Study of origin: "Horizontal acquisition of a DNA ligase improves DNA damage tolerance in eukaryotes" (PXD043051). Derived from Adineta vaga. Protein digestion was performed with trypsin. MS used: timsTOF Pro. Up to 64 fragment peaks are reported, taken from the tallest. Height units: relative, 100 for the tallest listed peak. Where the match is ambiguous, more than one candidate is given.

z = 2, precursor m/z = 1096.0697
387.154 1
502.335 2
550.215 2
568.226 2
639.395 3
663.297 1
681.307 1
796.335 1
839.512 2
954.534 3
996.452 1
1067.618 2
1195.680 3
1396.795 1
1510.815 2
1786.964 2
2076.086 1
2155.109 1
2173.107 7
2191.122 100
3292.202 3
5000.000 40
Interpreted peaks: 2191.12 [precursor] | 639.40 [y5] | 1195.68 [y10] | 954.53 [y8] | 550.22 [b5-H2O] | 839.51 [y7] | 568.23 [b5] | 1067.62 [y9] | 1786.96 [y15] | 502.34 [y4] | 1510.82 [y13] | 663.30 [b6-H2O] | 681.31 [b6] | 2076.09 [y18] | 387.15 [b4-H2O] | 996.45 [b9] | 796.34 [b7]
Proposed sequence: DSTTYIDSLQLDTVHTILR (firm)
Modified residues: none
Theoretical neutral mass: 2190.1168 Da
Error: +3.7 ppm
Share of listed intensity explained: 71%
Cleavages seen: 11 of 18
Residues whose order the peaks leave open: S2-T4, S8-L9, T13-V14, T16-R19